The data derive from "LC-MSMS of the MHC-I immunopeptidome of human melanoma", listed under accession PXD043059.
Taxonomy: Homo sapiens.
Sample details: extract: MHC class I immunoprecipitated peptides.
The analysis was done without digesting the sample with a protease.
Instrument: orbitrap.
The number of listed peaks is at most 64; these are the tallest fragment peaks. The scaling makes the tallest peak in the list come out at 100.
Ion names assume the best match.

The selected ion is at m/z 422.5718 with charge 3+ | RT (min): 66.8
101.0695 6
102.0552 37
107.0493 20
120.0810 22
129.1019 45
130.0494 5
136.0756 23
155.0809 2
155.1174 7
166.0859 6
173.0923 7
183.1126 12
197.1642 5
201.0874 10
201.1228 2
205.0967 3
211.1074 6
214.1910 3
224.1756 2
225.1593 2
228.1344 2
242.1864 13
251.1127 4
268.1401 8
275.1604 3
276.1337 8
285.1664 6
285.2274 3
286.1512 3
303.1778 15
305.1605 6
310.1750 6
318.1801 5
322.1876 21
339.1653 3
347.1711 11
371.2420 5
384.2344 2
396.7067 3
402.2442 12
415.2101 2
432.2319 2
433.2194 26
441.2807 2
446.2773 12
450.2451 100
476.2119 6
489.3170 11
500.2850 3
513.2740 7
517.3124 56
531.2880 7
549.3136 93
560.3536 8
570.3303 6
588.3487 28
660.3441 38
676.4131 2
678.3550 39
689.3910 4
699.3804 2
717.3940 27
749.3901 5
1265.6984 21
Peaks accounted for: y1 (166.09), y2 (322.19), y3 (450.25), y4 (549.31), y4^2 (275.16), y5 (678.36), y6 (749.39), b2 (242.19), b4 (446.28), b5 (517.31), b6 (588.35), b7 (717.39), y2-NH3 (305.16), y3-H2O (432.23), y3-NH3 (433.22), y5-H2O (660.34), b2-H2O (224.18), b2-NH3 (225.16), b3-H2O (371.24), b5-NH3 (500.29), b7-H2O (699.38), a2 (214.19), a5 (489.32), a6 (560.35), prec (1265.70), int AE-CO (173.09), int AE (201.09), int FG (205.10), int VQ (228.13), int FGA (276.13), int QR (285.17), int LFG (318.18), int FGAA (347.17), int VQR (384.23), int EVQR (513.27), imm Q (101.07), imm E (102.06), imm F (120.08)
Assignment: KLFGAAEVQRF - confident, 99%
Mods: none
Formula: C59H92N16O15
Backbone bonds with an ion: 8 of 10
Protein: Spectrin alpha chain, non-erythrocytic 1 (SPTAN1, Q13813)
Protein positions: 250-260
Organism: Homo sapiens
Stretches of unproven order: K1-L2, F3-G4